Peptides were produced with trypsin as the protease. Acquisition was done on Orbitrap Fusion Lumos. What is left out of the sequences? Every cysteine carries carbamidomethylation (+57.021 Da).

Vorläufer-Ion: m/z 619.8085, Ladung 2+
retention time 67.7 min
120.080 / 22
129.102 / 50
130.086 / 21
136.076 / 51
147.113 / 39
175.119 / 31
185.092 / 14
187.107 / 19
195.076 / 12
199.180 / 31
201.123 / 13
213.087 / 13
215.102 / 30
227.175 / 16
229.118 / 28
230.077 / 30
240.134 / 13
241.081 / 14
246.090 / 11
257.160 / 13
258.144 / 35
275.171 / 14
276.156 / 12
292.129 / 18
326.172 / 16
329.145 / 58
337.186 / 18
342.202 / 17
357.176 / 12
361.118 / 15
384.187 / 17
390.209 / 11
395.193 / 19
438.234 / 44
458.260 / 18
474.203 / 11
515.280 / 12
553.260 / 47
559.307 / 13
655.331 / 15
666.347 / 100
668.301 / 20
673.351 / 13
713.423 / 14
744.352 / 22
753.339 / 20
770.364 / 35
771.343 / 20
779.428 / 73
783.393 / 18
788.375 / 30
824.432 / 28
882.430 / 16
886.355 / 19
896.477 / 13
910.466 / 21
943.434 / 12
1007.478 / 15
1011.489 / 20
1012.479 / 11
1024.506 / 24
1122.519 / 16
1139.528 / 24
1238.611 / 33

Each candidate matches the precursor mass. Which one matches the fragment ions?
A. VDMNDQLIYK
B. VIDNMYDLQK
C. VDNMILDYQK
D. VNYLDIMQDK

Best fit: C
Ion matches (b and y): 5 for A, 4 for B, 11 for C and 2 for D.

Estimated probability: 0.99
Ion assignments: 666.347 y5+, 779.428 y6+, 329.145 b3+, 136.076 Imm-Y, 129.102 y1-H2O+, 553.260 y4+, 438.234 y3+, 147.113 y1+, 258.144 y2-NH3+, 1238.611 p+, 199.180 IL-CO internal, 215.102 b2+, 230.077 DN internal, 229.118 LD internal, 1024.506 y8+, 1139.528 y9+, 130.086 y1-NH3+, 910.466 y7+, 187.107 a2+, 292.129 YQ internal, 342.202 ILD internal, 227.175 IL internal, 1122.519 y9-NH3+, 361.118 DNM internal, 1007.478 y8-NH3+, 275.171 y2+, 257.160 y2-H2O+, 201.123 LD-CO internal, 474.203 DNMI internal, 246.090 NM internal